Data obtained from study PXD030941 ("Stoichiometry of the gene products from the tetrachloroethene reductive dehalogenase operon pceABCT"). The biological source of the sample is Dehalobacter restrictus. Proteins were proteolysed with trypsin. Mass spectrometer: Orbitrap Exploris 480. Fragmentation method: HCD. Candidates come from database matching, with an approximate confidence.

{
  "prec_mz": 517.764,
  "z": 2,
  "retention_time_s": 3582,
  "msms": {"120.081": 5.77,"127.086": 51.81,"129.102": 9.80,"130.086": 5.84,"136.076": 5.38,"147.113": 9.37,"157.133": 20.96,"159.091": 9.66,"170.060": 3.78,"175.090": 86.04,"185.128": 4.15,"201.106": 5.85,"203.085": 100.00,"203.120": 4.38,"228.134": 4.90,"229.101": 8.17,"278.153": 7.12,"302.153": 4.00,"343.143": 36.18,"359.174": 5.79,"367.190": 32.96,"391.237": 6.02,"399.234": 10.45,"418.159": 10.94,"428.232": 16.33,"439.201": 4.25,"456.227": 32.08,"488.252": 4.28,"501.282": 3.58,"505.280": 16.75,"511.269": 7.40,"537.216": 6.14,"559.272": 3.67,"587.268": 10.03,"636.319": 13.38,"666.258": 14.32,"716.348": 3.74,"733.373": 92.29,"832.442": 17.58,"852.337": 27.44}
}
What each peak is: y1+ 147.113, y2+ 278.153, y3+ 391.237, y4+ 505.280, y5+ 636.319, y6+ 733.373, y6++ 367.190, y7+ 832.442, b2+ 203.085, b3+ 302.153, y1-H2O+ 129.102, y1-NH3+ 130.086, y4-NH3+ 488.252, y6-NH3+ 716.348, a2+ 175.090, PM-CO internal 201.106, NL internal 228.134, PM internal 229.101, PMN internal 343.143, MNL internal 359.174, PMNL internal 456.227, PMNLM internal 587.268
Possible sequences:
1) AMVPMNLMK	almost certain
PTMs: none
Molecular formula: C44H79N11O11S3
Monoisotopic mass: 1033.5123 Da
Matched intensity: 71%
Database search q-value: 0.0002
Protein: Phosphoserine aminotransferase (serC, A0A857DEW4)
Position in protein: 81-89
Species: Dehalobacter restrictus
Peptide ends: one end was not made by the enzyme
Residues the ladder does not order: A1-M2